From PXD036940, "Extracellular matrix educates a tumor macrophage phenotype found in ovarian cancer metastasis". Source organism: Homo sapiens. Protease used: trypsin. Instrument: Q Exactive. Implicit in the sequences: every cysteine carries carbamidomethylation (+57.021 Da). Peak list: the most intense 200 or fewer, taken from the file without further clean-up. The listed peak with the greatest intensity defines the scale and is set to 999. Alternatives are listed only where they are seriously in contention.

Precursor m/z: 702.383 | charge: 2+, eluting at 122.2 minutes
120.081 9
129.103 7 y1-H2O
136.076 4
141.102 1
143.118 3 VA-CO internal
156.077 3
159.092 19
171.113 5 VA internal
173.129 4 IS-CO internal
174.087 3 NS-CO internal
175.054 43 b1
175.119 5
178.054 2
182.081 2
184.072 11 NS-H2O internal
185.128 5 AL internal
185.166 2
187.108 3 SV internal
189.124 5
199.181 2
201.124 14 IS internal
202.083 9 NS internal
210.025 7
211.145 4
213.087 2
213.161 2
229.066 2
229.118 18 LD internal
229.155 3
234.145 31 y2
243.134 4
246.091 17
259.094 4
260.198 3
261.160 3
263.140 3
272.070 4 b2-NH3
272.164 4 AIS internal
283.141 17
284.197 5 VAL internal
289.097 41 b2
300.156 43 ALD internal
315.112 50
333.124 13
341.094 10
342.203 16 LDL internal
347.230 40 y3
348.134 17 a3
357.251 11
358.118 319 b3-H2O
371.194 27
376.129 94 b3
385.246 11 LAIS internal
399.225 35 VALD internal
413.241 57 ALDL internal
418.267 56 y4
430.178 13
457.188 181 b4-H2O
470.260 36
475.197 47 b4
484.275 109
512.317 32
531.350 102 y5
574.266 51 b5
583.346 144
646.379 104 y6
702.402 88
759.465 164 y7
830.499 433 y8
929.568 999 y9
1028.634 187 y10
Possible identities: {"(carb)-MNSVVALDLAISK": 0.90}
Theoretical neutral mass: 1402.7490 Da | Bond coverage: 11 of 12 | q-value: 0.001 | Source protein: Nidogen-1 (NID1, P14543) | Organism: Homo sapiens